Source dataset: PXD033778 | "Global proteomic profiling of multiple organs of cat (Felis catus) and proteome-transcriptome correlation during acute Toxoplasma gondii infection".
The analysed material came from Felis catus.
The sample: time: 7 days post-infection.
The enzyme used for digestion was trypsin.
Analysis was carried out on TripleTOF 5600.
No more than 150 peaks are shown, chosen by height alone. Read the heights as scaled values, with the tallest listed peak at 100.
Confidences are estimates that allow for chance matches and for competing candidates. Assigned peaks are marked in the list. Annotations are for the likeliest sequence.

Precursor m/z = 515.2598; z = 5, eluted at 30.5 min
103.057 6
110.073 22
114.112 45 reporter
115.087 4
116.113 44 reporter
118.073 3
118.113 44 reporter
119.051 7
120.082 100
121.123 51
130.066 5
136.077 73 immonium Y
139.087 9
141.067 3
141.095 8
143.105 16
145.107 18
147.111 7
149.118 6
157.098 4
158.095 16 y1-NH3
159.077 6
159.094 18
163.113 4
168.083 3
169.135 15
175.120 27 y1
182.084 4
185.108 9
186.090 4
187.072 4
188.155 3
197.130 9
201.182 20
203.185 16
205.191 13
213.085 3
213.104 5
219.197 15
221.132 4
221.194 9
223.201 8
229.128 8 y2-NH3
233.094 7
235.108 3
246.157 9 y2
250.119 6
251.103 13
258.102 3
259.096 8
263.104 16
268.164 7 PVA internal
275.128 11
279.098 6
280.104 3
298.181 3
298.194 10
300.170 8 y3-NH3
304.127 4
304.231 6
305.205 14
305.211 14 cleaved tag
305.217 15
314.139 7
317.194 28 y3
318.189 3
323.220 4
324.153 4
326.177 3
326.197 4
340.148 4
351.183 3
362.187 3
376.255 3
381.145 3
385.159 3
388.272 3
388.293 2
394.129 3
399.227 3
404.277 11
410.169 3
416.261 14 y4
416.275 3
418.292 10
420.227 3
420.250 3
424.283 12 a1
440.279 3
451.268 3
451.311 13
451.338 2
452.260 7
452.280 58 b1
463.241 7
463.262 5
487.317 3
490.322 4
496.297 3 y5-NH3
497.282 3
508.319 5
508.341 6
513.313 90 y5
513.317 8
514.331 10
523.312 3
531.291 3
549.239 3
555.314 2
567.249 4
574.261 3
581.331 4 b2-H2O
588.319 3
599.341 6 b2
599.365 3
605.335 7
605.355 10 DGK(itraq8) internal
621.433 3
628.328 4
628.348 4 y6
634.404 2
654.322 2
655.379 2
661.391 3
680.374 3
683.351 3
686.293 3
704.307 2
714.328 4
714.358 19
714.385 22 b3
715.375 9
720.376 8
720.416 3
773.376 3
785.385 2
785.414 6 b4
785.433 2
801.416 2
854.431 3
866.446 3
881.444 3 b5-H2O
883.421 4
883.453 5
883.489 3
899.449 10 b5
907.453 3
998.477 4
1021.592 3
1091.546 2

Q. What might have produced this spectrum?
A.
1) (itraq8)-FFDANYDGK(itraq8)DYDPVAAR, probability 0.99

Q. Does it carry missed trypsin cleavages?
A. 1 (after K9).

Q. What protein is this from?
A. End-binding protein 1 (MAPRE1, A0ABI7ZAR0), residues 114 to 130.

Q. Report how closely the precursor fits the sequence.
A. Compared with the calculated m/z (515.2644), the error amounts to -8.9 ppm.